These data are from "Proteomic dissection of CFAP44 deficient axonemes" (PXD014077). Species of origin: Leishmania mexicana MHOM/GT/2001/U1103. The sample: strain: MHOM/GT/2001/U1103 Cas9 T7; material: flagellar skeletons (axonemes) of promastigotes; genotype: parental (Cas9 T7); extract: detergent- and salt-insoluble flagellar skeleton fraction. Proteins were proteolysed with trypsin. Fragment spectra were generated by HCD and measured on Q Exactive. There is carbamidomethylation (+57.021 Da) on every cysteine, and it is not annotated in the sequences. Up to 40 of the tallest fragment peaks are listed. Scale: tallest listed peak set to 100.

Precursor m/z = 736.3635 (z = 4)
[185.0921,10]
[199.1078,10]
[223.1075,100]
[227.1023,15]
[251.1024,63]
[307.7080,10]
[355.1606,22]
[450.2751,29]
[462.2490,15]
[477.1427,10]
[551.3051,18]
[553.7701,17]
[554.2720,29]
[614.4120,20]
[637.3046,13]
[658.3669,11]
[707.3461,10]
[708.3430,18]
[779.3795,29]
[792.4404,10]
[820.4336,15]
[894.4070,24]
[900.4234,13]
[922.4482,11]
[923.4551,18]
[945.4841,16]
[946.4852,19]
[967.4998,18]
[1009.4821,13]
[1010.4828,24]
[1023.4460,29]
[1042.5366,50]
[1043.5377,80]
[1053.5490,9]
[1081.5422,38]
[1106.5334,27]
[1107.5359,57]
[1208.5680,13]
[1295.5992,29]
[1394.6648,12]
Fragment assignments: 637.3046: y5; 708.3430: y6 +A; 779.3795: y7 +A; 894.4070: y8 +D; 1023.4460: y9 +E; 1208.5680: y11 +GK; 1295.5992: y12 +S; 1394.6648: y13 +V; 707.3461: b6; 820.4336: b7 +L; 967.4998: b8 +F; 1081.5422: b9 +N; 923.4551: b25+++; 922.4482: y17-H2O++; 792.4404: a7; 1053.5490: a9; 355.1606: internal PEQ
Best match: TGTYRQLFNPEQLVSGKEDAANNYAR
Estimated confidence: near certain, 99%
Could also be: none
Molecular formula: C127H196N38O43 | Calculated monoisotopic mass: 2941.4318 Da | Matched intensity: 33% | Precursor neutral mass: 2941.425 Da | Residues the ladder does not order: T1-Q6, P10-L13, G16-K17, N22-A25